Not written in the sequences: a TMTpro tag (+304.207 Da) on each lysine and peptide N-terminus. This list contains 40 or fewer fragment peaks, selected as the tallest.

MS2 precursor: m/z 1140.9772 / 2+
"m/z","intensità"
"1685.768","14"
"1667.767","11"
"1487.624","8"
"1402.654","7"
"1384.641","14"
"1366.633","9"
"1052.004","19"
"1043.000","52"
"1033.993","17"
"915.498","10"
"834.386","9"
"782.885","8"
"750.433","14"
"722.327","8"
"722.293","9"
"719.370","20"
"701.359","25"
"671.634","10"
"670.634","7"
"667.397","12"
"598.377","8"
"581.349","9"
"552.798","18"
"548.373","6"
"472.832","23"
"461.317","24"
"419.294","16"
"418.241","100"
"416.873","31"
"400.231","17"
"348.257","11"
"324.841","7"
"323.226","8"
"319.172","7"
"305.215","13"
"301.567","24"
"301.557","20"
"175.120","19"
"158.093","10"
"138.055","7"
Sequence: RHS(+79.97)TEGEEGDVS(+79.97)DVGSR [more likely than not]; or RHST(+79.97)EGEEGDVS(+79.97)DVGSR [less likely]; or RHS(+79.97)TEGEEGDVSDVGS(+79.97)R [less likely]
These differ only in where the modification sits.
Source protein: F-box only protein 41 (Fbxo41, Q6NS60)
Peak assignments, taking the likeliest candidate:
mz,ion
158.093,y(1)-NH3
175.120,y(1)
305.215,tag ion
319.172,y(3)
400.231,y(4)-H2O
418.241,y(4)
461.317,b(1)
581.349,b(2)-NH3
598.377,b(2)
667.397,b(3)-H3PO4
701.359,y(7)-H3PO4
1384.641,b(10)-H3PO4

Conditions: The sample material stems from Mus musculus. Experimental condition: material: brain. The digest was prepared with trypsin. Tandem mass spectra were obtained on Q Exactive HF by means of HCD fragmentation.